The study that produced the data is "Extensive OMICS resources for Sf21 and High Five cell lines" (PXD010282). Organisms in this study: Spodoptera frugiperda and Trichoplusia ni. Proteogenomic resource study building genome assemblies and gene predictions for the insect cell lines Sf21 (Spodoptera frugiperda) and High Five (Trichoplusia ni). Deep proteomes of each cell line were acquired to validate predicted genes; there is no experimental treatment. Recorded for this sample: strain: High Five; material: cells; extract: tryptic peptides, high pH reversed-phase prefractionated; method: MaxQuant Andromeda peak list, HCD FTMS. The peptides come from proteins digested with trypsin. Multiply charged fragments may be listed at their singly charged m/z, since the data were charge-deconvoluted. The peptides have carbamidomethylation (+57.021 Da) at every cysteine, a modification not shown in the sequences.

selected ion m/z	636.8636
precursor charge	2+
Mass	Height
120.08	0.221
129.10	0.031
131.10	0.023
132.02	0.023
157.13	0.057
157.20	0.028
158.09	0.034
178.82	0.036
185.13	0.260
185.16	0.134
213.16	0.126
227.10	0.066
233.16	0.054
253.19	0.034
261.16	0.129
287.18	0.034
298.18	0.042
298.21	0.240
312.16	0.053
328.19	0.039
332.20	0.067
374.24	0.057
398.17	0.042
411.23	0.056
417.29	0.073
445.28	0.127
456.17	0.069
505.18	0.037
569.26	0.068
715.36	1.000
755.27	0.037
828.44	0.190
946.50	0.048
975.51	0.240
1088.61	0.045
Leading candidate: LALFIPEDNIK
Confidence: 99%
PTMs: none; Error: +0.1 ppm; Share of listed intensity explained: 78%; Backbone bonds with an ion: 5 of 10; Source protein: Exostosin-2 (LOC113505944, A0A7E5WWF9); Protein's organism: Trichoplusia ni; Neutral mass: 1271.713 Da; Stretches of unproven order: L1-A2, P6-D8, N9-K11
Peaks accounted for:
mz,ion
120.08,imm. F
129.10,y(1)-H2O
157.13,a(2)
185.13,b(2)
227.10,internal PE
233.16,internal LF-CO
261.16,internal LF
298.21,b(3)
332.20,internal ALF
374.24,y(3)
417.29,a(4)
445.28,b(4)
456.17,internal PEDN
569.26,internal PEDNI
715.36,y(6)
828.44,y(7)
975.51,y(8)
1088.61,y(9)